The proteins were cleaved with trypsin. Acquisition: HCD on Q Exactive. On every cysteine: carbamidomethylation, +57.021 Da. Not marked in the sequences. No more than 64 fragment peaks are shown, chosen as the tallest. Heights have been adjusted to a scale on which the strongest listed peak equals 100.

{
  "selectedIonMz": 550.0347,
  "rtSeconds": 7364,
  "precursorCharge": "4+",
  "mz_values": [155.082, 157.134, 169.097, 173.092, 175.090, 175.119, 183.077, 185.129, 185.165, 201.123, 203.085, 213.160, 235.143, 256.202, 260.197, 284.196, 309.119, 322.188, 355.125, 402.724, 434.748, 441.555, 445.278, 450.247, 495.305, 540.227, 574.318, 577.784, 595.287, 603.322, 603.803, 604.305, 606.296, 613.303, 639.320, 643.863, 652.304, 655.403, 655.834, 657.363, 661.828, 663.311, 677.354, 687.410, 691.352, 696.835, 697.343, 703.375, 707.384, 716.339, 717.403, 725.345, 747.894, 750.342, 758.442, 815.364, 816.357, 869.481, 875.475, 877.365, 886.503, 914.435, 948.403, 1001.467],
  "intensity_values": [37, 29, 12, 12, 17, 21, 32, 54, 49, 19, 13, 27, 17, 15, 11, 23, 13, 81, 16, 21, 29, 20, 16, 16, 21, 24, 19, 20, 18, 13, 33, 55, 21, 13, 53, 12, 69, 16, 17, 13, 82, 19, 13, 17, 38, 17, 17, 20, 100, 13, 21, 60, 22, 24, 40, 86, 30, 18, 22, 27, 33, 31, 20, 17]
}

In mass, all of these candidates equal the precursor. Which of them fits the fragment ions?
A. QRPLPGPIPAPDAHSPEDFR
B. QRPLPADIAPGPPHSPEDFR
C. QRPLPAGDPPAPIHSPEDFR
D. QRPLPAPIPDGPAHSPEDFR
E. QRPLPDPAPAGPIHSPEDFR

E (QRPLPDPAPAGPIHSPEDFR).

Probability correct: 0.99
Fragment assignments: 175.119 [y1], 322.188 [y2], 402.724 [b7^2], 441.555 [y12^3], 495.305 [b4], 577.784 [y10^2], 613.303 [y11^2], 661.828 [y12^2], 663.311 [y5], 697.343 [y13^2], 707.384 [b6], 750.342 [y6], 875.475 [b8]